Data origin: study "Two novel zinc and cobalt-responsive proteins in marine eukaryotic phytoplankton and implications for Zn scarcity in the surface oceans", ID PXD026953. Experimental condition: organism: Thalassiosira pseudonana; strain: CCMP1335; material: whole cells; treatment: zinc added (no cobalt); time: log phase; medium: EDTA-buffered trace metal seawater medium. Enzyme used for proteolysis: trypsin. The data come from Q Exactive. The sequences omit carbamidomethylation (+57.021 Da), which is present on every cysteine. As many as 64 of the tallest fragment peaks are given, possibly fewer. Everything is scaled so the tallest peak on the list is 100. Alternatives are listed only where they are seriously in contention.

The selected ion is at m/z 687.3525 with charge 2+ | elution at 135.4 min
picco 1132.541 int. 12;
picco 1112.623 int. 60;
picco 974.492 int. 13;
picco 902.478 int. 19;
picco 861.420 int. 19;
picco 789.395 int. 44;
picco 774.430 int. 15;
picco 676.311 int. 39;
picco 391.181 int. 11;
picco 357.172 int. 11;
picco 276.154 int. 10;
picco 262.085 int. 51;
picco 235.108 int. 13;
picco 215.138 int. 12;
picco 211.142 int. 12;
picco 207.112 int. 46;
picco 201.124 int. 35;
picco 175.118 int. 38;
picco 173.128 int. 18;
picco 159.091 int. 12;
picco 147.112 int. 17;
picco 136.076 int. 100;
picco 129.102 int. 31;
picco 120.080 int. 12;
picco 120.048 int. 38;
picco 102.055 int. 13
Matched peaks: y1 147.112; y2 276.154; y3 391.181; y6 676.311; y7 789.395; y8 902.478; y10 1112.623; b3 262.085; y1-H2O 129.102; immonium E 102.055
First choice: GGM[+15.9949]PLLLGDLDEK
Conf.: confident
Mods: oxidation on M3; Monoisotopic mass: 1372.6908 Da; Share of listed intensity explained: 42%; Bonds covered: 7 of 12; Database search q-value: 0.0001; Observed mass: 1372.690 Da; Order not shown by the fragments: G1-M3, P4-L5, G8-L10